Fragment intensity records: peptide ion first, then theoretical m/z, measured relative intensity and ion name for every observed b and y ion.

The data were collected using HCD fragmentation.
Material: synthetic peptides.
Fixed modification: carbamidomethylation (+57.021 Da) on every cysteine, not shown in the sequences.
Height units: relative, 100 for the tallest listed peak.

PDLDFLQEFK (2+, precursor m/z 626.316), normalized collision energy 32
- 1154.573, 60 "y9"
- 1039.546, 51 "y8"
- 958.452, 4 "b8"
- 926.462, 46 "y7"
- 829.409, 3 "b7"
- 811.435, 37 "y6"
- 701.350, 10 "b6"
- 664.366, 24 "y5"
- 588.266, 9 "b5"
- 551.282, 21 "y4"
- 441.198, 34 "b4"
- 326.171, 17 "b3"
- 294.181, 27 "y2"
- 213.087, 100 "b2"
- 147.113, 19 "y1"

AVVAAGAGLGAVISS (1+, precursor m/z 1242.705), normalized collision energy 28
- 1137.663, 7 "b14"
- 1050.631, 15 "b13"
- 937.547, 46 "b12"
- 838.478, 100 "b11"
- 831.457, 7 "y10"
- 767.441, 74 "b10"
- 710.420, 68 "b9"
- 703.398, 11 "y8"
- 597.336, 81 "b8"
- 540.314, 46 "b7"
- 469.277, 28 "b6"
- 412.255, 19 "b5"
- 341.218, 24 "b4"
- 270.181, 9 "b3"
- 193.082, 6 "y2"

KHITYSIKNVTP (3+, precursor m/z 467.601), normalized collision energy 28
- 971.567, 1 "b8"
- 843.472, 8 "b7"
- 730.388, 4 "b6"
- 643.367, 24 "b11²⁺"
- 643.356, 24 "b5"
- 592.843, 17 "b10²⁺"
- 558.325, 1 "y5"
- 543.309, 7 "b9²⁺"
- 486.287, 3 "b8²⁺"
- 480.293, 4 "b4"
- 422.240, 2 "b7²⁺"
- 379.245, 9 "b3"
- 365.698, 2 "b6²⁺"
- 322.182, 3 "b5²⁺"
- 266.161, 5 "b2"
- 240.650, 2 "b4²⁺"
- 217.118, 4 "y2"
- 116.071, 100 "y1"

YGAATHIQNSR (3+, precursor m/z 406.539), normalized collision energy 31
- 855.443, 15 "y7"
- 754.395, 34 "y6"
- 617.337, 71 "y5"
- 527.773, 100 "y10²⁺"
- 504.252, 60 "y4"
- 499.262, 30 "y9²⁺"
- 463.744, 38 "y8²⁺"
- 428.225, 39 "y7²⁺"
- 377.701, 60 "y6²⁺"
- 376.194, 13 "y3"
- 292.129, 10 "b3"
- 221.092, 18 "b2"
- 175.119, 26 "y1"

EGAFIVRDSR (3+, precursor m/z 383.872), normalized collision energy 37
- 745.432, 1 "y6"
- 632.347, 5 "y5"
- 617.329, 1 "b6"
- 533.279, 1 "y4"
- 518.261, 1 "b5"
- 510.783, 3 "y9²⁺"
- 482.272, 4 "y8²⁺"
- 446.754, 21 "y7²⁺"
- 377.178, 11 "y3"
- 373.219, 40 "y6²⁺"
- 316.677, 29 "y5²⁺"
- 267.143, 5 "y4²⁺"
- 262.151, 100 "y2"
- 258.108, 1 "b3"
- 187.071, 2 "b2"
- 175.119, 14 "y1"

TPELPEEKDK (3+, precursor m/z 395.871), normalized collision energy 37
- 745.373, 71 "y6"
- 648.320, 25 "y5"
- 519.277, 28 "y4"
- 441.234, 11 "b4"
- 390.235, 25 "y3"
- 373.190, 60 "y6²⁺"
- 328.150, 26 "b3"
- 262.140, 42 "y2"
- 199.108, 100 "b2"
- 147.113, 48 "y1"

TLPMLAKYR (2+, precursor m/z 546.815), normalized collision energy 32
- 878.492, 45 "y7"
- 781.439, 11 "y6"
- 650.398, 21 "y5"
- 537.314, 16 "y4"
- 496.292, 3 "y8²⁺"
- 466.277, 3 "y3"
- 443.232, 1 "b4"
- 439.749, 100 "y7²⁺"
- 391.223, 4 "y6²⁺"
- 338.182, 2 "y2"
- 325.703, 1 "y5²⁺"
- 312.192, 1 "b3"
- 215.139, 11 "b2"
- 175.119, 7 "y1"

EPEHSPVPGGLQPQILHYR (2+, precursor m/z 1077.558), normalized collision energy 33
- 1574.880, 27 "y14"
- 1378.759, 100 "y12"
- 926.521, 52 "y7"
- 776.357, 11 "b7"
- 588.325, 34 "y4"
- 580.236, 40 "b5"
- 493.204, 32 "b4"
- 338.182, 14 "y2"
- 175.119, 27 "y1"

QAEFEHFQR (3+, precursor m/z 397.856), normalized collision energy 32
- 992.458, 1 "y7"
- 863.416, 5 "y6"
- 716.347, 16 "y5"
- 532.251, 2 "y8²⁺"
- 509.225, 1 "b8²⁺"
- 496.733, 5 "y7²⁺"
- 450.246, 100 "y3"
- 432.212, 20 "y6²⁺"
- 358.677, 9 "y5²⁺"
- 329.146, 1 "b3"
- 303.178, 34 "y2"
- 294.156, 69 "y4²⁺"
- 225.627, 1 "y3²⁺"
- 200.103, 1 "b2"
- 175.119, 32 "y1"

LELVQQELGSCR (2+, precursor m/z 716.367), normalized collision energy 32
- 1318.642, 2 "y11"
- 1189.599, 13 "y10"
- 1076.515, 25 "y9"
- 977.447, 54 "y8"
- 953.530, 1 "b8"
- 849.388, 36 "y7"
- 840.446, 1 "b7"
- 721.330, 24 "y6"
- 711.404, 1 "b6"
- 595.303, 2 "y10²⁺"
- 592.287, 25 "y5"
- 583.345, 2 "b5"
- 538.761, 1 "y9²⁺"
- 489.227, 2 "y8²⁺"
- 479.203, 35 "y4"
- 455.286, 6 "b4"
- 422.182, 8 "y3"
- 356.218, 49 "b3"
- 335.150, 5 "y2"
- 243.134, 100 "b2"
- 175.119, 5 "y1"

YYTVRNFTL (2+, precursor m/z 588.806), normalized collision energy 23
- 1045.510, 11 "b8"
- 1013.541, 14 "y8"
- 944.462, 20 "b7"
- 850.478, 100 "y7"
- 797.394, 3 "b6"
- 749.430, 16 "y6"
- 683.351, 5 "b5"
- 650.362, 11 "y5"
- 523.259, 16 "b8²⁺"
- 507.274, 2 "y8²⁺"
- 472.735, 5 "b7²⁺"
- 428.182, 9 "b3"
- 425.743, 1 "y7²⁺"
- 380.218, 2 "y3"
- 327.134, 36 "b2"
- 233.150, 20 "y2"
- 132.102, 10 "y1"